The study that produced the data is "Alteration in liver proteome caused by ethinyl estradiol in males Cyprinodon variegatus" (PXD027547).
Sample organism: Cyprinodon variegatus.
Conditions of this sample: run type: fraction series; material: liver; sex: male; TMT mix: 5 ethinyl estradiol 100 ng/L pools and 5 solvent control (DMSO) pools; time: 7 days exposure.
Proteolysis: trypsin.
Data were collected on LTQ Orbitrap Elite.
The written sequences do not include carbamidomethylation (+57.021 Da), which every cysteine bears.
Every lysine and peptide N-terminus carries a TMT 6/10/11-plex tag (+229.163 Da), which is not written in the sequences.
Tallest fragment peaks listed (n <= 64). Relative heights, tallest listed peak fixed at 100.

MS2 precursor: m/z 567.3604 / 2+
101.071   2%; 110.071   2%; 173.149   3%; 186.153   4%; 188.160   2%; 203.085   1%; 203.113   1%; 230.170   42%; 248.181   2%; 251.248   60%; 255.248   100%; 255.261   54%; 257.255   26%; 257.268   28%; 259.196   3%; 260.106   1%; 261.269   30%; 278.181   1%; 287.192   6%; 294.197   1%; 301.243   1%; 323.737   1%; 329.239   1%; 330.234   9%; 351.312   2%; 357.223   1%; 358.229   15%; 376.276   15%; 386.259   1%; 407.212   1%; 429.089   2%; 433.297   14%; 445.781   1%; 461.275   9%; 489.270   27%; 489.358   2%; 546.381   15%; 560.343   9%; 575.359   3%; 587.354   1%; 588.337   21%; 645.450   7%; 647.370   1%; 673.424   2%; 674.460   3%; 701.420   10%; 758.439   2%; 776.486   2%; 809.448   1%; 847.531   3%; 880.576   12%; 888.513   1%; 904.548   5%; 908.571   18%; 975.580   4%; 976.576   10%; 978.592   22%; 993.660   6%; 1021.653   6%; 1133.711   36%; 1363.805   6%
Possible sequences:
  GAMVLGK | confident, 99%
Formula: C45[13C]8H94N10[15N]2O12S | Error: +1.6 ppm | Backbone bonds with an ion: 6 of 6 | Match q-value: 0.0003
What each peak is: 230.170 [whole tag], 259.196 [a1], 287.192 [b1], 330.234 [a2], 358.229 [b2], 376.276 [y1], 433.297 [y2], 461.275 [a3], 489.270 [b3], 546.381 [y3], 560.343 [a4], 588.337 [b4], 645.450 [y4], 673.424 [a5], 701.420 [b5], 758.439 [b6], 776.486 [y5], 847.531 [y6], 1133.711 [p]